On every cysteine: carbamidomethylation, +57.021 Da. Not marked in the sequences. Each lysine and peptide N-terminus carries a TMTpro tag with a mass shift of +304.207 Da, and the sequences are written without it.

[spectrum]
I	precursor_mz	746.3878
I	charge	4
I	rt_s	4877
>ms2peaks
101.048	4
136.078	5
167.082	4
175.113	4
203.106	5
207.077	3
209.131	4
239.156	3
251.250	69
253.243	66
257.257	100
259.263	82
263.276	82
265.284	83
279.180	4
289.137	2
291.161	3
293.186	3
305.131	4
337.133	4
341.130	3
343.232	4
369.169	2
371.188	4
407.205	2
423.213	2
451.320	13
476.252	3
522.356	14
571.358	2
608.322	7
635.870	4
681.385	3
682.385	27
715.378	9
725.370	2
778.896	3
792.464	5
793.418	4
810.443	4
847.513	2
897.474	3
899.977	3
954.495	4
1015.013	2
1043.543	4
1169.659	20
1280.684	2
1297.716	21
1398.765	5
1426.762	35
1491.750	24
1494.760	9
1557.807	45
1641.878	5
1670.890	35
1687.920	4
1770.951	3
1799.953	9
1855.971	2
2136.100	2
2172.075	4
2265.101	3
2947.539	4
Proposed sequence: SSEEKQEMLQTEGSQCAK
ID confidence: near certain
Competing matches: n/a
Modified residues: only the fixed ones; Monoisotopic mass: 2981.5256 Da; Error: -1.2 ppm; Backbone bonds with an ion: 13 of 17; Order not shown by the fragments: S1-E3, E4-K5, T11-E12
Ions assigned:
451.320: y(1)
522.356: y(2)
608.322: b(3)
682.385: y(3)
778.896: y(11)++
793.418: y(4)-NH3
810.443: y(4)
897.474: y(5)
899.977: b(10)++
954.495: y(6)
1015.013: b(12)++
1043.543: b(13)++
1169.659: b(5)
1280.684: b(6)-NH3
1297.716: b(6)
1398.765: a(7)
1426.762: b(7)
1557.807: b(8)
1670.890: b(9)

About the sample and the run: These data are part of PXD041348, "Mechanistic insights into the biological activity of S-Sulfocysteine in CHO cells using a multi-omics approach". This one is from Cricetulus griseus. Recorded for this sample: run type: fraction series; strain: CHO-K1 GS; material: cells; extract: tryptic peptides, high pH reversed-phase fraction; fraction: fraction 2. Digested with trypsin. Instrument | timsTOF Pro.